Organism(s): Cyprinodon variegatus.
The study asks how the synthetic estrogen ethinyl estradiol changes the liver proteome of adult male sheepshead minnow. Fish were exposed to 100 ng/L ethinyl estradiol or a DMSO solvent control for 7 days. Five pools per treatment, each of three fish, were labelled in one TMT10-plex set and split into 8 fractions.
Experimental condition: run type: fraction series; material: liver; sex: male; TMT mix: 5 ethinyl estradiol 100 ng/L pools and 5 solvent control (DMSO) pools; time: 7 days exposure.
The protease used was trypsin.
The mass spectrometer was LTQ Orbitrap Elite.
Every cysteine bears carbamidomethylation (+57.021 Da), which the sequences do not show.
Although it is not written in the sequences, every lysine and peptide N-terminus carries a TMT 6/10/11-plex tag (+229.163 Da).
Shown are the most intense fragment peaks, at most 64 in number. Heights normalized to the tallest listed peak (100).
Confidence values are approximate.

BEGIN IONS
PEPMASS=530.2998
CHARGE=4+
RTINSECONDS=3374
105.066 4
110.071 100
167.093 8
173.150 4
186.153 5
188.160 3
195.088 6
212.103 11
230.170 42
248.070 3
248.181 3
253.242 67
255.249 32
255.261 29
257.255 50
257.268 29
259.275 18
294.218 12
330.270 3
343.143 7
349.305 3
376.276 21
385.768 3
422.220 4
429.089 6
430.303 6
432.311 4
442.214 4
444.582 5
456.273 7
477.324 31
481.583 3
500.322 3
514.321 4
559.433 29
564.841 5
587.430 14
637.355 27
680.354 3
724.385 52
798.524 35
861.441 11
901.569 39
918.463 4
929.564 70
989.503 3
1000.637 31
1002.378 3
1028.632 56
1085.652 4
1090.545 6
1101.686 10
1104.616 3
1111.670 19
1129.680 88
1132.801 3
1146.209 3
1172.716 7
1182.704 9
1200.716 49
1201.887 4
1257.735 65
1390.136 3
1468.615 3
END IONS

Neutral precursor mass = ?
2117.170 Da, i.e. (m/z − 1.00728) × 4.

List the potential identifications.
1. KPNMVTAGHSCTK (secure, 99%)

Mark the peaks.
  110.07 H immonium
  167.09 GH-CO internal
  195.09 GH internal
  212.10 PN internal
  230.17 cleaved tag
  248.07 SC internal
  294.22 b1^2
  343.14 PNM internal
  376.28 y1
  422.22 y5-H2O^2
  442.21 PNMV internal
  477.32 y2
  559.43 a1
  587.43 b1
  637.36 y3
  724.39 y4
  798.52 b3
  861.44 y5
  901.57 a4
  918.46 y6
  929.56 b4
  989.50 y7
  1000.64 a5
  1028.63 b5
  1090.55 y8
  1101.69 a6
  1111.67 b6-H2O
  1129.68 b6
  1172.72 a7
  1182.70 b7-H2O
  1200.72 b7
  1257.74 b8

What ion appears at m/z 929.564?
m/z 929.564 is b4: the first 4 residues (KPNM), charge 1+.

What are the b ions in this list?
b1, b3, b4, b5, b6, b7 and b8.

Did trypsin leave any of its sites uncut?
Missed cleavages: none.